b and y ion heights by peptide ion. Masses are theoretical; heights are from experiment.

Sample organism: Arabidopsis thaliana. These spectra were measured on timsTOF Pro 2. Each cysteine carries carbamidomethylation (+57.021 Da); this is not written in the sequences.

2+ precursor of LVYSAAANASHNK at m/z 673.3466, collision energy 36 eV
* x=261.156 y=83 y2+
* x=398.215 y=100 y3+
* x=670.327 y=56 y6+
* x=741.364 y=65 y7+
* x=812.401 y=57 y8+
* x=970.470 y=94 y10+
* x=1133.533 y=83 y11+

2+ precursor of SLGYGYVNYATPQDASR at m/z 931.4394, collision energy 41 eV
* x=333.188 y=59 y3+
* x=641.293 y=23 b6+
* x=673.326 y=100 y6+
* x=740.361 y=39 b7+
* x=774.374 y=29 y7+
* x=845.411 y=34 y8+
* x=854.404 y=34 b8+
* x=1008.474 y=35 y9+
* x=1017.468 y=51 b9+
* x=1122.517 y=35 y10+

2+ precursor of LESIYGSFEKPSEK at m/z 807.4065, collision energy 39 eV
* x=243.134 y=63 b2+
* x=330.166 y=56 b3+
* x=363.187 y=68 y3+
* x=443.250 y=46 b4+
* x=460.240 y=100 y4+
* x=588.335 y=49 y5+
* x=717.378 y=92 y6+
* x=951.478 y=40 y8+
* x=1008.500 y=69 y9+
* x=1171.563 y=45 y10+
* x=1371.679 y=41 y12+

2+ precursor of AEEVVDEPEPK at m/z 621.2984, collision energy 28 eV
* x=330.130 y=33 b3+
* x=373.208 y=69 y3+
* x=429.198 y=96 b4+
* x=470.261 y=75 y4+
* x=599.304 y=54 y5+
* x=714.330 y=100 y6+
* x=772.336 y=83 b7+
* x=813.399 y=74 y7+
* x=912.467 y=7 y8+